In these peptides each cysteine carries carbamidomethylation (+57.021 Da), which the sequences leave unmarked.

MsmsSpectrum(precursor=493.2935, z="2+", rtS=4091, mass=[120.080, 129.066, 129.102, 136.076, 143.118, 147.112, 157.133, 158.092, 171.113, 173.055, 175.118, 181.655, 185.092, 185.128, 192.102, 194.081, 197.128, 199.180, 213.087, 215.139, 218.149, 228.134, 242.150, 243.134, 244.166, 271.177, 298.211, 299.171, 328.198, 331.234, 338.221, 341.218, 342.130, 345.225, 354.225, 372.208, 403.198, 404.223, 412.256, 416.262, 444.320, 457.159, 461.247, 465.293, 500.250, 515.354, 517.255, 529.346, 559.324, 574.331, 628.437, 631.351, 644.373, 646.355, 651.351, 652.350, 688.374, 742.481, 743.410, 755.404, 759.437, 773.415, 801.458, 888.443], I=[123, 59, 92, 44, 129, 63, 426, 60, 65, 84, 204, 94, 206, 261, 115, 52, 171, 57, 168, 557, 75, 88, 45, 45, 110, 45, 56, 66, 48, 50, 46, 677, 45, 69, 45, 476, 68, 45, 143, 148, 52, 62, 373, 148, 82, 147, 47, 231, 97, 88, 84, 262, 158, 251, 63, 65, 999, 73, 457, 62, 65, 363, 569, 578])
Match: ALLGGLGAASR
Conf.: 0.99
Calculated mass: 984.5716 Da | Bonds covered: 7 of 10 | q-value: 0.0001
Peak annotations:
y(8) 688.374
int(LLGG) 341.218
y(9) 801.458
a(2) 157.133
y(5) 461.247
y(7) 631.351
b(2) 185.128
y(1) 175.118
b(5) 412.256
int(LGG) 228.134
y(6) 574.331
int(GLGA) 299.171
y(1)-NH3 158.092
b(3) 298.211
y(4) 404.223
int(LGA) 242.150
Likely interfering peptide: DGANIALIAK (2+, m/z 493.29): y(1) 147.112, b(2) 173.055, y(2) 218.149, y(3) 331.234, y(4) 444.320, y(5) 515.354, y(6) 628.437, y(7) 742.481

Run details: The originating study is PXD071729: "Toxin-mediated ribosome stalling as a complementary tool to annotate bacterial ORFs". Taxonomy: Mycobacterium tuberculosis H37Rv. The sample was digested using trypsin. MS instrument: Orbitrap Eclipse.